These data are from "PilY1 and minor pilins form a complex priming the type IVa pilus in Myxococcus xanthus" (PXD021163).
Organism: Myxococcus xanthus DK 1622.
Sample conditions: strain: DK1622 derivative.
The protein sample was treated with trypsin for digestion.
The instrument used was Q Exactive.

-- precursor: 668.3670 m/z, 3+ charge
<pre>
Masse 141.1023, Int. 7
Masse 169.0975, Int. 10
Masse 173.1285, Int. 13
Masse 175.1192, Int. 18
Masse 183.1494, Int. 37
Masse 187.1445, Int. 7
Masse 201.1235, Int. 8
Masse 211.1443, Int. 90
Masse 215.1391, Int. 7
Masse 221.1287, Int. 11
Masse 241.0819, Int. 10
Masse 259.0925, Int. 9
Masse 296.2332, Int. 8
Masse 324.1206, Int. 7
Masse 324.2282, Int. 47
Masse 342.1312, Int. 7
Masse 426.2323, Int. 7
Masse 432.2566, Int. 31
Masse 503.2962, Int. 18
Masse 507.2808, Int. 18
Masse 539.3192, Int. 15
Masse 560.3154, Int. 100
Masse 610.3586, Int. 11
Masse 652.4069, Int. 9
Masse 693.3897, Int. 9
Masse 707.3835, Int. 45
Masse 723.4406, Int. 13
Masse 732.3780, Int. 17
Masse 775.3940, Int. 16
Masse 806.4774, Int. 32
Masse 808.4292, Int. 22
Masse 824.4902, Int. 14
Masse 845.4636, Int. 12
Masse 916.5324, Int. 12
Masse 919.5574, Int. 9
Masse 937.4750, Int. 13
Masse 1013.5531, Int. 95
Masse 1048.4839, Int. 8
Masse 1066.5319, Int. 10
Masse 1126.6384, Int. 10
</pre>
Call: IPLSQLATIEETFGAGSIR
Probability correct: 99%
Modifications: none
Chemical formula: C89H147N23O29
Precursor error: +2.8 ppm
Backbone bonds with an ion: 13 of 18
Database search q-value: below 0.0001
Taxon: Myxococcus xanthus
Neutral mass: 2002.079 Da
Order not fixed by the main ion series: I1-P2, S4-Q5, I9-E10, G16-I18
What each peak is: 560.3154 is y6; 211.1443 is b2; 324.2282 is b3; 707.3835 is y7; 183.1494 is a2; 806.4774 is b8-H2O; 432.2566 is y4; 808.4292 is y8; 503.2962 is y5; 175.1192 is y1; 539.3192 is b5; 824.4902 is b8; 173.1285 is internal LS-CO; 937.4750 is y9; 723.4406 is b7; 610.3586 is internal PLSQLA; 241.0819 is internal EE-H2O; 259.0925 is internal EE; 652.4069 is b6; 919.5574 is b9-H2O; 296.2332 is a3; 201.1235 is internal LS; 187.1445 is internal TI-CO; 426.2323 is internal PLSQ; 215.1391 is internal TI